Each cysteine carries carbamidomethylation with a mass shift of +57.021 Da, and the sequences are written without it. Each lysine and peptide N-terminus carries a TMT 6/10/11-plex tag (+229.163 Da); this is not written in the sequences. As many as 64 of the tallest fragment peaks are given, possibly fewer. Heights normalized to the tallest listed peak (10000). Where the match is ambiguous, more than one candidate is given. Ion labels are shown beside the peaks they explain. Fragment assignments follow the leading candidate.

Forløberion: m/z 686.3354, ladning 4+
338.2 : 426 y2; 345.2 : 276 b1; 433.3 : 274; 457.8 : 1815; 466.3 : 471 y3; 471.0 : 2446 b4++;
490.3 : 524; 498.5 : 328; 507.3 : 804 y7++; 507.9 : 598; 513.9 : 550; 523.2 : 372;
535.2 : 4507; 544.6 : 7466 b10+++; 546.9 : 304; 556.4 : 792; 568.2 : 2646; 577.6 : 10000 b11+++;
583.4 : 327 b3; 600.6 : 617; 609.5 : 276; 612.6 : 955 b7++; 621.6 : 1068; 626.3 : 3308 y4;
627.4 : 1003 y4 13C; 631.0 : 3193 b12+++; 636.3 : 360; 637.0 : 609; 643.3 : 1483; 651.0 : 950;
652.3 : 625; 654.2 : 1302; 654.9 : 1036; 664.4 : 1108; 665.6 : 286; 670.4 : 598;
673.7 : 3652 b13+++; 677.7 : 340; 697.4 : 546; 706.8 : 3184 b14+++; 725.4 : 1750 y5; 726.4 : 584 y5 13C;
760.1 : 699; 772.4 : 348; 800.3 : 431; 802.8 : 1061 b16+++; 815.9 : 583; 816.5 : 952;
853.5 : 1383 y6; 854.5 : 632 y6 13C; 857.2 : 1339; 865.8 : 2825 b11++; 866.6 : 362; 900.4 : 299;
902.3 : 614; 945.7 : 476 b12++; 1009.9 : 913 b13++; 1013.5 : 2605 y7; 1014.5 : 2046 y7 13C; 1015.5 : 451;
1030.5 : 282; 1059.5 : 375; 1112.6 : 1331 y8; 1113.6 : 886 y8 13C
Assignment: DTHKPGEM[+15.9949]PYVCQVCQYR
Assignment confidence: secure, 99%
Modified residues: oxidation on M8; Molecular formula: C112[13C]8H186N30[15N]2O35S3; Calculated monoisotopic mass: 2741.3130 Da; Precursor error: -0.2 ppm; Explained intensity: 64%; Bond coverage: 11 of 17; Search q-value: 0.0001; Protein: Pogo transposable element with ZNF domain (POGZ, Q7Z3K3); Measured neutral mass: 2741.312 Da; Residues whose order the peaks leave open: T2-H3, P5-E7, M8-Y10, Y17-R18

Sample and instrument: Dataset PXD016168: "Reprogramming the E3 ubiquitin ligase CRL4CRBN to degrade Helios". The sample comes from Homo sapiens. The sample: run type: fraction series; strain: Jurkat; material: cells; health: T-cell acute lymphoblastic leukemia cell line; time: 4 hours; tmt channels: vehicle (DMSO) x3, ALV1 1 µM, ALV2 1 µM; fraction: 12. Digest: trypsin. The peptide ions were fragmented by CID; the mass spectrometer was Orbitrap Fusion Lumos. Expect fragment mass errors of up to 0.5 m/z.